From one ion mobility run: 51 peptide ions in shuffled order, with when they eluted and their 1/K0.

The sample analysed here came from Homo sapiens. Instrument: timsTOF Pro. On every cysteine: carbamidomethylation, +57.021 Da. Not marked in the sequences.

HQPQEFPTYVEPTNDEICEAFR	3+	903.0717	69.1	1.000
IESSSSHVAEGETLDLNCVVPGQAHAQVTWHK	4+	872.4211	57.7	1.032
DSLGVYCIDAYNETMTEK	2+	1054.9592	69.6	1.201
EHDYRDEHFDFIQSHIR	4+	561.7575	45.8	0.844
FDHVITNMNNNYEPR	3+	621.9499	43.5	0.859
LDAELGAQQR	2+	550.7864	30.3	0.896
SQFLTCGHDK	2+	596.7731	20.3	0.913
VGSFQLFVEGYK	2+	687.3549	71.8	0.997
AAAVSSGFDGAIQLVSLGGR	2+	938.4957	82.5	1.140
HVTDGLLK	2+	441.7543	26.3	0.853
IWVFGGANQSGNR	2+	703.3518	55.4	0.988
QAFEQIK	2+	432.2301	27.7	0.797
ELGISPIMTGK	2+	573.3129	56.6	0.906
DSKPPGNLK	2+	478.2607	11.7	0.825
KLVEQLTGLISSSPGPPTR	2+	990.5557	65.8	1.208
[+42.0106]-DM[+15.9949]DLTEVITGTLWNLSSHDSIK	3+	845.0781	94.5	1.083
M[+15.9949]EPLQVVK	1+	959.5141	70.4	1.264
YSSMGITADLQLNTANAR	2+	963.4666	64.9	1.166
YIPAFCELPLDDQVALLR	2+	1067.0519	98.0	1.212
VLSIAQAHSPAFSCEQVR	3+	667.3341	49.9	0.904
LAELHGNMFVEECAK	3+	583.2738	48.9	0.820
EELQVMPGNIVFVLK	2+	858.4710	92.4	1.097
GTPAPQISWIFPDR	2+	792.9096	82.5	1.052
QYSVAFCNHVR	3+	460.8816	34.3	0.780
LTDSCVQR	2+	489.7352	17.4	0.817
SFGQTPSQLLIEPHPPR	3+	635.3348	58.3	0.907
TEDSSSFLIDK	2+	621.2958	45.2	0.927
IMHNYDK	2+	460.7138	2.6	0.815
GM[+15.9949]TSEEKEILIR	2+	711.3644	32.7	1.034
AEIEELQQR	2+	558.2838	31.9	0.886
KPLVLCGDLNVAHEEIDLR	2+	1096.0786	63.4	1.224
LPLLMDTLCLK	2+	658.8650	86.8	0.986
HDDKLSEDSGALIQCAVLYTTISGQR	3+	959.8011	78.0	1.030
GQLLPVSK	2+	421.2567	36.4	0.780
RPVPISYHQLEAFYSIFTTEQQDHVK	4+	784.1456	81.4	1.031
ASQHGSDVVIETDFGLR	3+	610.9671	57.4	0.845
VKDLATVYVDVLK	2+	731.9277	64.7	1.046
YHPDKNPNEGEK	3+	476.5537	0.8	0.791
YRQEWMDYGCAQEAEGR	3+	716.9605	44.7	0.883
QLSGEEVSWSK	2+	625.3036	39.4	0.920
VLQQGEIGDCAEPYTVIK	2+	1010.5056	59.4	1.183
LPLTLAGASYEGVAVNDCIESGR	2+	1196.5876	76.5	1.293
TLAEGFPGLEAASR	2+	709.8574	61.4	0.994
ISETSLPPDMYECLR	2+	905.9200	65.0	1.105
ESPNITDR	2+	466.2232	20.1	0.799
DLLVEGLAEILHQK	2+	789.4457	95.7	1.112
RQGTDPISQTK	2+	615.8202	14.0	0.898
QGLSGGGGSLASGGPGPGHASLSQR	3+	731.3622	37.2	0.905
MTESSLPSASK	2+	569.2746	27.1	0.875
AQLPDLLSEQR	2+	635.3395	58.3	0.960
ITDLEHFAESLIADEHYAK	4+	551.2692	85.6	0.865